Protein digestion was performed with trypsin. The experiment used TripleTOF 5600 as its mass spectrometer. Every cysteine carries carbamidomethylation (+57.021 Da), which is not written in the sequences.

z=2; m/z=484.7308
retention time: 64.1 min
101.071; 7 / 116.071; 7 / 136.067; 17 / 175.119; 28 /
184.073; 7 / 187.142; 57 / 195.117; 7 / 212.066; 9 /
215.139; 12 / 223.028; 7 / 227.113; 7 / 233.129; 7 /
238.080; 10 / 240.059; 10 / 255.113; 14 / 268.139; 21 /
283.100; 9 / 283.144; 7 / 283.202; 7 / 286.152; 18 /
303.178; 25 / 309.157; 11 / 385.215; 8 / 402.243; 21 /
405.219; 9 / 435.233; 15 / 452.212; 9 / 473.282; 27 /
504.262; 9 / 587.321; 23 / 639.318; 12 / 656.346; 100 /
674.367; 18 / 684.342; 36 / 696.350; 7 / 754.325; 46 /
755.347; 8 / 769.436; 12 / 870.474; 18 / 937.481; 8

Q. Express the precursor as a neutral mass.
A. Result 967.447 Da; calc: (m/z − 1.00728) × 2.

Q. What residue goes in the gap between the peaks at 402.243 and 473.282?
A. A gap of 71.039 fits alanine (A), residue mass 71.037.

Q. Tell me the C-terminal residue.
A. Arginine, R.

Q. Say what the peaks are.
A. 101.071 [imm. Q] | 175.119 [y1] | 187.142 [a2] | 215.139 [b2] | 286.152 [y2-NH3] | 303.178 [y2] | 385.215 [y3-NH3] | 402.243 [y3] | 473.282 [y4] | 587.321 [y5] | 656.346 [y6-H3PO4] | 754.325 [y6] | 769.436 [y7-H3PO4]

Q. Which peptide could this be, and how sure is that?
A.
#1 TIS(+79.97)NAVQR (99%)

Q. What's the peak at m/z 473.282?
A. m/z 473.282 is due to y4, that is, the last 4 residues (AVQR), charge 1+.

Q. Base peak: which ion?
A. Peak m/z 656.346 -> y6-H3PO4: the last 6 residues (SNAVQR), charge 1+ after loss of phosphoric acid.

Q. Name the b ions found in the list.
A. b2.